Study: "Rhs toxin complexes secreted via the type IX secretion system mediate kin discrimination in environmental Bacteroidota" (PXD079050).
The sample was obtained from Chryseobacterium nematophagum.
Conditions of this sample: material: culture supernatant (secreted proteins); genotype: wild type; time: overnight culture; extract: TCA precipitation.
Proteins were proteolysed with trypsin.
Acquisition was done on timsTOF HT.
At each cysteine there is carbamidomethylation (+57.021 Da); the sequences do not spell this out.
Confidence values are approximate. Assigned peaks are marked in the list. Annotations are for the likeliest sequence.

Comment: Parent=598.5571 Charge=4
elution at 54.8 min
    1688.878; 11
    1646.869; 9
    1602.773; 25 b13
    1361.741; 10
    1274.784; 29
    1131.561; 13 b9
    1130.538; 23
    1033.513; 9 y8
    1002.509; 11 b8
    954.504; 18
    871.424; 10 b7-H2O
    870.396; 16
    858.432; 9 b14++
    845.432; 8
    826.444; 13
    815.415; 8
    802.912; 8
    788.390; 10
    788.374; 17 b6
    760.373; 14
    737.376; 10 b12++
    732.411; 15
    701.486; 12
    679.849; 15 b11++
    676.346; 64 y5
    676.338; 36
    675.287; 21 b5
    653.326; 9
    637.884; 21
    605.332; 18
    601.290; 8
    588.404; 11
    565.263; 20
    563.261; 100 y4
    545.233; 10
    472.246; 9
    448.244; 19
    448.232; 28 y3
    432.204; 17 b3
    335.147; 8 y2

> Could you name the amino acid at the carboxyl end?
Arginine (R).

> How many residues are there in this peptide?
The peptide has 19 residues.

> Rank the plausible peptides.
FFHENLTIEKVDEILDLCR - confident